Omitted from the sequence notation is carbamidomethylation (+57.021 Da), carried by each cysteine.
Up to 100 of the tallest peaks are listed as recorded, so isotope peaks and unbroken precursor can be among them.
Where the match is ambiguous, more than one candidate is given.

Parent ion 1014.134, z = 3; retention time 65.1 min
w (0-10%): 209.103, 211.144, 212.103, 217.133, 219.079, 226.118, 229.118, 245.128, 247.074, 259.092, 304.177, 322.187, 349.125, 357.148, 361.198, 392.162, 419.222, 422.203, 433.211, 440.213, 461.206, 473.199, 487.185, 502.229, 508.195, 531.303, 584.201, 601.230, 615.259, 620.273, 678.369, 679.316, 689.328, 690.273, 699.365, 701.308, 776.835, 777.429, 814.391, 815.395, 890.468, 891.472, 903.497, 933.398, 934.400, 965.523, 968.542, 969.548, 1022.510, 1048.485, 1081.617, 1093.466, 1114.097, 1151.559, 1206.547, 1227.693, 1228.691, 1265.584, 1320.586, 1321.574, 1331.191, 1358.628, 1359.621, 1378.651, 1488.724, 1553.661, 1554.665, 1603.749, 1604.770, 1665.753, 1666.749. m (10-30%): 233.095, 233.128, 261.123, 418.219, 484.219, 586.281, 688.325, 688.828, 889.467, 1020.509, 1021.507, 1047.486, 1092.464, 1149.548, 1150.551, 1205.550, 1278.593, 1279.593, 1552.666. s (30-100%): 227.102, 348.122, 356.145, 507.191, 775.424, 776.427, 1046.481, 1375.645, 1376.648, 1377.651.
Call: TMDIGGDKDLPYMDLPEEMNPFLGWR, 99%
Chemical formula: C135H202N32O42S3
Monoisotopic mass: 3039.3817 Da
Share of listed intensity explained: 83%
Source protein: Phosphoenolpyruvate-protein phosphotransferase (ptsI, B6EJR1)
Location: 333-358
Residues the ladder does not order: T1-M2, G5-D7, K8-D9, P11-M13, W25-R26
Ion assignments: y2 361.198, y3 418.219, y4 531.303, y5 678.369, y6 775.424, y7 889.467, y8 1020.509, y9 1149.548, y10 1278.593, y11 1375.645, y11^2 688.325, y12 1488.724, y13 1603.749, b2 233.095, b3 348.122, b4 461.206, b7 690.273, b9 933.398, b10 1046.481, b14 1552.666, b14^2 776.835, b15 1665.753, y11-NH3 1358.628, y11-H2O^2 679.316, a4 433.211, int. LP 211.144, int. NP 212.103, int. PF-CO 217.133, int. MD-CO 219.079, int. PE 227.102, int. DI 229.118, int. PY-CO 233.128, int. PF 245.128, int. MD 247.074, int. EE 259.092, int. PY 261.123, int. PEE 356.145, int. PYM 392.162, int. PEEM 487.185, int. PYMD 507.191, int. PEEMN 601.230, int. PYMDL 620.273, b3 13C 349.125, int. PEE 13C 357.148, y3 13C 419.222, int. PYMD 13C 508.195, y11^2 13C 688.828, y11^2 13C2 689.328, y6 13C 776.427, y6 13C2 777.429, y7 13C 890.468, y7 13C2 891.472, b9 13C 934.400, y8 13C 1021.507, y8 13C2 1022.510, b10 13C 1047.486, b10 13C2 1048.485, y9 13C 1150.551, y9 13C2 1151.559, y10 13C 1279.593, y11-NH3 13C 1359.621, y11 13C 1376.648, y11 13C2 1377.651, y11 13C3 1378.651, b14 13C 1553.661, b14 13C2 1554.665, b15 13C 1666.749

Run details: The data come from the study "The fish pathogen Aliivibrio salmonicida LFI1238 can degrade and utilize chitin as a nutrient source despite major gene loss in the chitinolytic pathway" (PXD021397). Organism(s): Aliivibrio salmonicida LFI1238. Conditions of this sample: strain: LFI1238; medium: minimal medium with 1% beta-chitin as sole carbon source; time: mid-exponential phase. Cleavage enzyme: trypsin. Instrument: Q Exactive (fragmentation by HCD).